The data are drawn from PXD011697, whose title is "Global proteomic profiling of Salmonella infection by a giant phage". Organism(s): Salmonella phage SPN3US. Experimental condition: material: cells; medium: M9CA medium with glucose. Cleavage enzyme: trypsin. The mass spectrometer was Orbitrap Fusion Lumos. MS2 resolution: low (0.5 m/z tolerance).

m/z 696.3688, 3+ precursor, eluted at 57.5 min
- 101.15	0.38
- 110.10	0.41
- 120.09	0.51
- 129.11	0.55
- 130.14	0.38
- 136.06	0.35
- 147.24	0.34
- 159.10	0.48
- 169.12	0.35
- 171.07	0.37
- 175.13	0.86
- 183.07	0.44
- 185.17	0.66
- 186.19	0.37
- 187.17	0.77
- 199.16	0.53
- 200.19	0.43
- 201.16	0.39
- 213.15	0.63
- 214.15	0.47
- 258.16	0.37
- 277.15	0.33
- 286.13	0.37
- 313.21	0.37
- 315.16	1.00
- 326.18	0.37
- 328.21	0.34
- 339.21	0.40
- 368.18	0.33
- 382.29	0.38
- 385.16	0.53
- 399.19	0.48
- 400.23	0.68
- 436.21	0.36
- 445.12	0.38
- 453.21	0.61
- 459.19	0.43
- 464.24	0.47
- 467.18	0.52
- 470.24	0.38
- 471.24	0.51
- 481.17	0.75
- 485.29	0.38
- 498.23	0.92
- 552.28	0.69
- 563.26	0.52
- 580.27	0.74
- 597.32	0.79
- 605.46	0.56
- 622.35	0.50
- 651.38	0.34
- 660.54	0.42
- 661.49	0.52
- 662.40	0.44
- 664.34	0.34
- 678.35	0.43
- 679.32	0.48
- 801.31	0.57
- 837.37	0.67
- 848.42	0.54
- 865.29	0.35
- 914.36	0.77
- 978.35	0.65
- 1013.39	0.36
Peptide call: LGHGVTVISESGINTYGQVR 90%
Modified residues: none
Calculated monoisotopic mass: 2086.0807 Da
Matched intensity: 14%
Precursor neutral mass: 2086.085 Da
Fragment matches: 110.10 (imm H), 136.06 (imm Y), 171.07 (b2), 175.13 (y1), 459.19 (y4), 464.24 (b5), 622.35 (y5), 664.34 (b7), 837.37 (y7)